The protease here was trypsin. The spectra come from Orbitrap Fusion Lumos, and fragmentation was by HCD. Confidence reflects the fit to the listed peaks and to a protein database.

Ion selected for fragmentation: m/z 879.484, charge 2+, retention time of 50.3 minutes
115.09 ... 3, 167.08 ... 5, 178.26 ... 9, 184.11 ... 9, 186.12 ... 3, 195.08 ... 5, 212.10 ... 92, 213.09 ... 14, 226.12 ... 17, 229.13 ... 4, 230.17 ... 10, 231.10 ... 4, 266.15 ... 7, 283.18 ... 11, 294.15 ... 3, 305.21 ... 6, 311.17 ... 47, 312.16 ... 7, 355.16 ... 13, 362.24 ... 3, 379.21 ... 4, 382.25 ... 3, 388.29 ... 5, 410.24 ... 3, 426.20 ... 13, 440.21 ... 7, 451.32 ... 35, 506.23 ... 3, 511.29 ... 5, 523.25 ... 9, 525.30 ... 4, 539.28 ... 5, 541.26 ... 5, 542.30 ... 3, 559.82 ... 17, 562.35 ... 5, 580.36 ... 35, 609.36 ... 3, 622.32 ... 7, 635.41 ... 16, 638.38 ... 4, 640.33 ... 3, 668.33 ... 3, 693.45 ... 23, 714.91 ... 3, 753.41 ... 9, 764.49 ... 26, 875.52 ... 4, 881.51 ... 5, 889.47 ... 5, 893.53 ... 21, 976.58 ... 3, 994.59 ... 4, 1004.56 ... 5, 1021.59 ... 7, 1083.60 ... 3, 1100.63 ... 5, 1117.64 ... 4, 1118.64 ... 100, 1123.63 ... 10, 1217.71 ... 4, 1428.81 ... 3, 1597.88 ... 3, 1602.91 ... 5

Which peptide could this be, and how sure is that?
ETVPNVPQEALEK[TMTpro]
Probability: 99%

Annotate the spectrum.
- internal PN-CO, 184.11
- internal PN, 212.10
- b2-H2O, 213.09
- internal PQ, 226.12
- b2, 231.10
- intact tag, 305.21
- internal VPN, 311.17
- b3-H2O, 312.16
- internal PQE, 355.16
- internal VPNV, 410.24
- internal PQEA, 426.20
- y1, 451.32
- b5-H2O, 523.25
- internal PQEAL, 539.28
- b5, 541.26
- y7^2, 559.82
- y2-H2O, 562.35
- y2, 580.36
- y8^2, 609.36
- b6-H2O, 622.32
- b6, 640.33
- internal PQEALE, 668.33
- y3, 693.45
- y10^2, 714.91
- y4, 764.49
- y5-H2O, 875.52
- y5, 893.53
- y6-NH3, 1004.56
- y6, 1021.59
- y7-H2O, 1100.63
- y7, 1118.64
- y8, 1217.71
- y10, 1428.81